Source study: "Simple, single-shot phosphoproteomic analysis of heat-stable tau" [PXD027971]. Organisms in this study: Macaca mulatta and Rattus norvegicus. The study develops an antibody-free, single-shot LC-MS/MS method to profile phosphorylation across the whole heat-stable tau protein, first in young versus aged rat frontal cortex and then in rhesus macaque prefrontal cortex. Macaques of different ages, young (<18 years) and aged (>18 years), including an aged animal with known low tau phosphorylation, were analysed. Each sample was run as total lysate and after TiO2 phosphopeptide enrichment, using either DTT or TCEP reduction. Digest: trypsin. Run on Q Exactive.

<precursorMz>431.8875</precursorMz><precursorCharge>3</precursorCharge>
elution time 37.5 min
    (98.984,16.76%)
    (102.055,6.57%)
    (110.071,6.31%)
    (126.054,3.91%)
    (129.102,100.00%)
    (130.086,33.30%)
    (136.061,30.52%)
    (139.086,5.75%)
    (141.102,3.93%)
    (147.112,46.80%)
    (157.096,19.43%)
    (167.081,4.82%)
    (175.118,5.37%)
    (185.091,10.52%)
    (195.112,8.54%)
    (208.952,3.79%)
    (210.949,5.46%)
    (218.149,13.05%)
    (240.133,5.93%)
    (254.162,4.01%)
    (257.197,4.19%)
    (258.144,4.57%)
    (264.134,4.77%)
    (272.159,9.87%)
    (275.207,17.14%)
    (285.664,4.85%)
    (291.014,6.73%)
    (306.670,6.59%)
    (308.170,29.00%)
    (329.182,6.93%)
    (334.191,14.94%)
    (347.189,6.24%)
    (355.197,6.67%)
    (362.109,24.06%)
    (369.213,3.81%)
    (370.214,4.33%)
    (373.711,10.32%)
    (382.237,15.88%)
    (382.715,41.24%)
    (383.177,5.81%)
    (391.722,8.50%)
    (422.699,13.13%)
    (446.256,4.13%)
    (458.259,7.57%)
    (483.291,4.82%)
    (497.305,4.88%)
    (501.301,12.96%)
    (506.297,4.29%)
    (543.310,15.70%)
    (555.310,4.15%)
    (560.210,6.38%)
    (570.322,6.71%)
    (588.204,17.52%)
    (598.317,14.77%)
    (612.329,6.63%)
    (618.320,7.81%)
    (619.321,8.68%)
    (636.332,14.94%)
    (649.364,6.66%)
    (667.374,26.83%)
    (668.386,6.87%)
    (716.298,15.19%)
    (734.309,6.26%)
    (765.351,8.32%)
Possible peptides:
* SPATVKS(+79.97)PVEAK - 95%
Modified residues: phosphorylation on S7
Monoisotopic mass: 1292.6377 Da
Mass error: +2.3 ppm
Protein match: Neurofilament heavy polypeptide (Nefh, P16884)
Measured neutral mass: 1292.641 Da
Order not fixed by the main ion series: S1-P2, A3-S7
Identified fragments:
    (98.984,16.76%) "?"
    (102.055,6.57%) "E immonium"
    (110.071,6.31%) "?"
    (126.054,3.91%) "?"
    (129.102,100.00%) "y1-18"
    (130.086,33.30%) "y1-17"
    (136.061,30.52%) "?"
    (139.086,5.75%) "?"
    (141.102,3.93%) "?"
    (147.112,46.80%) "y1"
    (157.096,19.43%) "a2"
    (167.081,4.82%) "b2-18"
    (175.118,5.37%) "?"
    (185.091,10.52%) "b2"
    (195.112,8.54%) "?"
    (208.952,3.79%) "?"
    (210.949,5.46%) "?"
    (218.149,13.05%) "y2"
    (240.133,5.93%) "?"
    (254.162,4.01%) "?"
    (257.197,4.19%) "?"
    (258.144,4.57%) "?"
    (264.134,4.77%) "?"
    (272.159,9.87%) "y5(2+)"
    (275.207,17.14%) "?"
    (285.664,4.85%) "?"
    (291.014,6.73%) "?"
    (306.670,6.59%) "y6-98(2+)"
    (308.170,29.00%) "?"
    (329.182,6.93%) "y3-18"
    (334.191,14.94%) "?"
    (347.189,6.24%) "y3"
    (355.197,6.67%) "?"
    (362.109,24.06%) "?"
    (369.213,3.81%) "int PATV"
    (370.214,4.33%) "?"
    (373.711,10.32%) "?"
    (382.237,15.88%) "?"
    (382.715,41.24%) "?"
    (383.177,5.81%) "?"
    (391.722,8.50%) "?"
    (422.699,13.13%) "?"
    (446.256,4.13%) "y4"
    (458.259,7.57%) "?"
    (483.291,4.82%) "?"
    (497.305,4.88%) "int PATVK"
    (501.301,12.96%) "?"
    (506.297,4.29%) "y10-98(2+)"
    (543.310,15.70%) "y5"
    (555.310,4.15%) "?"
    (560.210,6.38%) "?"
    (570.322,6.71%) "?"
    (588.204,17.52%) "?"
    (598.317,14.77%) "?"
    (612.329,6.63%) "y6-98"
    (618.320,7.81%) "?"
    (619.321,8.68%) "?"
    (636.332,14.94%) "?"
    (649.364,6.66%) "?"
    (667.374,26.83%) "?"
    (668.386,6.87%) "?"
    (716.298,15.19%) "?"
    (734.309,6.26%) "b7-17"
    (765.351,8.32%) "?"